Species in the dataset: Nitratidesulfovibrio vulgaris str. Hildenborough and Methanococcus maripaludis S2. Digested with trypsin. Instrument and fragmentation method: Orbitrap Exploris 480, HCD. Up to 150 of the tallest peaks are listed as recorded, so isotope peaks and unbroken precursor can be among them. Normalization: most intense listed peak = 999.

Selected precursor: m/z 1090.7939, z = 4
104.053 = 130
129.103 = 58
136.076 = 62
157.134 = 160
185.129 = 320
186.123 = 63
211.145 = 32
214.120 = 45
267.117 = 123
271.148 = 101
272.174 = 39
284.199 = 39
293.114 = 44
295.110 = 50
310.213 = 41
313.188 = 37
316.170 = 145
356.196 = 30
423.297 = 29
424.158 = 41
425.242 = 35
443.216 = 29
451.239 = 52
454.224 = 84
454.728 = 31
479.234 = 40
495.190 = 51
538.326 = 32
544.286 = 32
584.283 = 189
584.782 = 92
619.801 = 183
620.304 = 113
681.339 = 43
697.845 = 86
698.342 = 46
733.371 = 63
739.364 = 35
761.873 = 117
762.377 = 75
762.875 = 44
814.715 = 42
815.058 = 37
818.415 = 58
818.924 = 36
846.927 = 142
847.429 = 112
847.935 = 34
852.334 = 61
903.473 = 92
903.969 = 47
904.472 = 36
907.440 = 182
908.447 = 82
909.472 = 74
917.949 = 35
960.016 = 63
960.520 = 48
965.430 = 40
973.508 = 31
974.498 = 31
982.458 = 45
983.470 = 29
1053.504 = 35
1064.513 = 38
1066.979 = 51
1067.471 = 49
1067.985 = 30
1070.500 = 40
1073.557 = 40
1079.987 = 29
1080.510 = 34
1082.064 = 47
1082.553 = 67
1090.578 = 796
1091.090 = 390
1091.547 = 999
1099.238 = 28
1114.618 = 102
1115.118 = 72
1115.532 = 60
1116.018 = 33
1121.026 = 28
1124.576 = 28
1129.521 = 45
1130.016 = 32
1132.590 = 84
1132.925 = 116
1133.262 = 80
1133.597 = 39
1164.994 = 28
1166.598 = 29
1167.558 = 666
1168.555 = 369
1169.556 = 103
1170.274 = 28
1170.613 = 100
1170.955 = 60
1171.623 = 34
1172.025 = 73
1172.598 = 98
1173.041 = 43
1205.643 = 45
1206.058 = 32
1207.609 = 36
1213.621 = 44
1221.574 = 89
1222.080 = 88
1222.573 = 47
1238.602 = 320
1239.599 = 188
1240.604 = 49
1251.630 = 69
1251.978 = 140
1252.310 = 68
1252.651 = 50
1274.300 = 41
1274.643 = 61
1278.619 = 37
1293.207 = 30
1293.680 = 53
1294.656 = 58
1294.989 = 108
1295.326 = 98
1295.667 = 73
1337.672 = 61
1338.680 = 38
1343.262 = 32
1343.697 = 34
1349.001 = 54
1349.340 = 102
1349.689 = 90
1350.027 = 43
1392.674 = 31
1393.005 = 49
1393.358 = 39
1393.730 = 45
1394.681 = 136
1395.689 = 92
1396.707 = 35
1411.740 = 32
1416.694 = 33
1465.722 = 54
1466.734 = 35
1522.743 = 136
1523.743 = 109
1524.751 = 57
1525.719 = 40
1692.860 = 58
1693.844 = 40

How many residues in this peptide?
Length: 40 residues.

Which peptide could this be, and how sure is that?
IAMYEDEITEENTHVEIDPLVILGIGAGVAPYPEHNSAPR (0.99)

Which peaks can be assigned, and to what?
1167.558 = y10 | 1168.555 = y10 isotope | 185.129 = b2 | 1238.602 = y11 | 584.283 = y10++ | 1239.599 = y11 isotope | 619.801 = y11++ | 907.440 = y8 | 157.134 = a2 | 316.170 = b3 | 846.927 = y17++ | 1522.743 = y15 | 1394.681 = y13 | 104.053 = immonium M | 267.117 = internal MY-CO | 761.873 = y15++ | 1132.925 = y32+++ isotope | 620.304 = y11++ isotope | 847.429 = y17++ isotope | 1523.743 = y15 isotope | 1294.989 = y36+++ isotope | 1169.556 = y10 2nd isotope | 1114.618 = y22++ | 1349.340 = y37+++ isotope | 1170.613 = y33+++ isotope | 1295.326 = y36+++ 2nd isotope | 584.782 = y10++ isotope | 1395.689 = y13 isotope | 903.473 = y18++ | 1221.574 = b21++ | 1222.080 = b21++ isotope | 697.845 = y13++ | 454.224 = y8++ | 1132.590 = y32+++ | 908.447 = y8 isotope | 1133.262 = y32+++ 2nd isotope | 762.377 = y15++ isotope | 1295.667 = y36+++ 3rd isotope | 1172.025 = b20++ | 1115.118 = y22++ isotope | 1251.630 = y35+++ | 733.371 = y14++ | 960.016 = y19++ | 136.076 = immonium Y | 1337.672 = y12 | 852.334 = b7 | 1170.955 = y33+++ 2nd isotope | 1692.860 = y17 | 818.415 = y16++ | 1294.656 = y36+++ | 1524.751 = y15 2nd isotope | 1349.001 = y37+++ | 1465.722 = y14 | 451.239 = a4 | 495.190 = internal AMYE | 1066.979 = b18++ | 295.110 = internal MY | 1240.604 = y11 2nd isotope | 1067.471 = b18++ isotope | 1393.005 = y38+++ isotope | 960.520 = y19++ isotope | 903.969 = y18++ isotope | 1222.573 = b21++ 2nd isotope | 698.342 = y13++ isotope | 293.114 = internal YE | 762.875 = y15++ 2nd isotope | 681.339 = y6 | 424.158 = internal MYE | 310.213 = internal PLV | 479.234 = b4 | 965.430 = b8 | 1070.500 = y9 | 284.199 = internal ILG | 272.174 = y2 | 1133.597 = y32+++ 3rd isotope | 1338.680 = y12 isotope | 818.924 = y16++ isotope | 904.472 = y18++ 2nd isotope | 425.242 = internal DPLV | 1466.734 = y14 isotope | 847.935 = y17++ 2nd isotope | 544.286 = y5 | 211.145 = internal PL | 1392.674 = y38+++ | 454.728 = y8++ isotope | 1293.207 = y25++ | 423.297 = internal PLVI | 1170.274 = y33+++